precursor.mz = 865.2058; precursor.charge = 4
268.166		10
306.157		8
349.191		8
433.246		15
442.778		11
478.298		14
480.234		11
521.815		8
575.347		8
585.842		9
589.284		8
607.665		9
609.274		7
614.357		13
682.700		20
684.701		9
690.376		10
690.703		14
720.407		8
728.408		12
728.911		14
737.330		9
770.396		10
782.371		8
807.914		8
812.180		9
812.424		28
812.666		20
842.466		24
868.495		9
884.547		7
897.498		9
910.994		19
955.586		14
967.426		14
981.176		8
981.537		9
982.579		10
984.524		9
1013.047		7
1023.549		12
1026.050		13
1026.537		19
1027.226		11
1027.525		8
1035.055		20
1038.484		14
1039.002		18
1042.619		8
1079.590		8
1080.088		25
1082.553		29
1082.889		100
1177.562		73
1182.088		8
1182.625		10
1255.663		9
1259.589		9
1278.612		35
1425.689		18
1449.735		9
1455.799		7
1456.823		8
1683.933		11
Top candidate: LVPAHIRPVLASQGLDIDHFTPLTEQEMMAK
Certainty: probable, 90%
Other candidates: none found
Elemental formula: C154H249N41O45S2
Precursor error: +1.3 ppm
Intensity explained: 42%
Bond coverage: 12 of 30
From protein: Protein kinase domain-containing protein (FUG_LOCUS122030, A0A2H3HJG0)
Location: 362-392
Protein's organism: Gibberella zeae
Peak labels:
268.166		10 (VPA internal)
306.157		8 (PAH internal)
349.191		8 (y3)
433.246		15 (?)
442.778		11 (b8^2)
478.298		14 (?)
480.234		11 (y4)
521.815		8 (?)
575.347		8 (PAHIR internal)
585.842		9 (?)
589.284		8 (y10^2)
607.665		9 (?)
609.274		7 (y5)
614.357		13 (?)
682.700		20 (?)
684.701		9 (?)
690.376		10 (?)
690.703		14 (?)
720.407		8 (?)
728.408		12 (?)
728.911		14 (?)
737.330		9 (y6)
770.396		10 (?)
782.371		8 (?)
807.914		8 (?)
812.180		9 (?)
812.424		28 (?)
812.666		20 (?)
842.466		24 (?)
868.495		9 (?)
884.547		7 (b8)
897.498		9 (?)
910.994		19 (?)
955.586		14 (?)
967.426		14 (y8)
981.176		8 (?)
981.537		9 (?)
982.579		10 (?)
984.524		9 (?)
1013.047		7 (?)
1023.549		12 (?)
1026.050		13 (?)
1026.537		19 (y27^3)
1027.226		11 (?)
1027.525		8 (?)
1035.055		20 (?)
1038.484		14 (y18^2)
1039.002		18 (?)
1042.619		8 (?)
1079.590		8 (?)
1080.088		25 (?)
1082.553		29 (y29^3)
1082.889		100 (y29^3 M+1)
1177.562		73 (y10)
1182.088		8 (?)
1182.625		10 (?)
1255.663		9 (?)
1259.589		9 (?)
1278.612		35 (y11)
1425.689		18 (y12)
1449.735		9 (?)
1455.799		7 (?)
1456.823		8 (?)
1683.933		11 (?)

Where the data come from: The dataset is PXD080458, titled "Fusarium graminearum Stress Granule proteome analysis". Sample: Fusarium graminearum. Conditions of this sample: extract: stress granule-enriched fraction. Protein digestion was performed with trypsin. Run on Q Exactive.